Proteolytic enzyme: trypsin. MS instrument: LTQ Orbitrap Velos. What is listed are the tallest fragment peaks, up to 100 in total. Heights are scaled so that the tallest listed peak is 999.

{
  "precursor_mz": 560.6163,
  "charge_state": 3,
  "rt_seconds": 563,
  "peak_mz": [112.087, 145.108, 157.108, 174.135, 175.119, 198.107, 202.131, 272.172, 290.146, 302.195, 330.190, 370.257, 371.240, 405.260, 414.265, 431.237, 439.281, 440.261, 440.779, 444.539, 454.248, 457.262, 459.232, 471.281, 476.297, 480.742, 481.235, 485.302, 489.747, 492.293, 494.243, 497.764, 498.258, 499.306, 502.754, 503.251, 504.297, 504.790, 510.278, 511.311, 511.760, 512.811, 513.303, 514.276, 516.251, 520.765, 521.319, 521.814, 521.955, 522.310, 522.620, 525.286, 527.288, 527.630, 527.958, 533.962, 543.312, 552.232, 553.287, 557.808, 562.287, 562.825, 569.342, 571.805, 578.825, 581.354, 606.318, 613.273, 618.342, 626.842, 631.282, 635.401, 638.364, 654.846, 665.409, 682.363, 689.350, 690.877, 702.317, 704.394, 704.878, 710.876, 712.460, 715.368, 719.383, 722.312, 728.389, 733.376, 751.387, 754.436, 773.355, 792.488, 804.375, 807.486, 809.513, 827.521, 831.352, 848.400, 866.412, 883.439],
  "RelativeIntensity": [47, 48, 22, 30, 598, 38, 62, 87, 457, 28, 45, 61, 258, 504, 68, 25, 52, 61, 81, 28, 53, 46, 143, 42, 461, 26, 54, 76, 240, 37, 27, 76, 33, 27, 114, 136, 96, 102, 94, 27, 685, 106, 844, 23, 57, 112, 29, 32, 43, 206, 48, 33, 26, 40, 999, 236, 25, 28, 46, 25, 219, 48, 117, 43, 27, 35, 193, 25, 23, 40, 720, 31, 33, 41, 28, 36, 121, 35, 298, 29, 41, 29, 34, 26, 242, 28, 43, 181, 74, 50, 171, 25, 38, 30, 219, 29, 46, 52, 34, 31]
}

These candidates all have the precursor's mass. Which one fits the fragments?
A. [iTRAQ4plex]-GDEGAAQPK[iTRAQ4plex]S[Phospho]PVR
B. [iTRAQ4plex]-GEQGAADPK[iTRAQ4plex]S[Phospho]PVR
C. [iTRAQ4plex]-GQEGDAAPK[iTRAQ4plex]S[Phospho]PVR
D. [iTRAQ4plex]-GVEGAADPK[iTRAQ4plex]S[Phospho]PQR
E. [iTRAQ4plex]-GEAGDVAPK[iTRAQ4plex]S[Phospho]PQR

It's C: [iTRAQ4plex]-GQEGDAAPK[iTRAQ4plex]S[Phospho]PVR.

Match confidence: 0.99
Assignments: R-NH3 immonium = 112.087, tag ion = 145.108, y1-H2O = 157.108, a1 = 174.135, y1 = 175.119, b1 = 202.131, a2 = 302.195, b2 = 330.190, internal-PK[iTRAQ4plex] = 370.257, y3 = 371.240, y6-H3PO4(2+) = 405.260, a3 = 431.237, y4-H3PO4 = 440.261, y7-H3PO4(2+) = 440.779, y6(2+) = 454.248, b3 = 459.232, y8-H3PO4(2+) = 476.297, b4 = 516.251, y8(2+) = 525.286, precursor-H3PO4(3+) = 527.958, b9(2+) = 571.805, b10-H3PO4(2+) = 606.318, b5-H2O = 613.273, y11-H3PO4(2+) = 626.842, b5 = 631.282, b11-H3PO4(2+) = 654.846, y12-H3PO4(2+) = 690.877, b6 = 702.317, y5-H3PO4 = 712.460, internal-PK[iTRAQ4plex]S[Phospho]PV = 733.376, b7 = 773.355, y6-H3PO4 = 809.513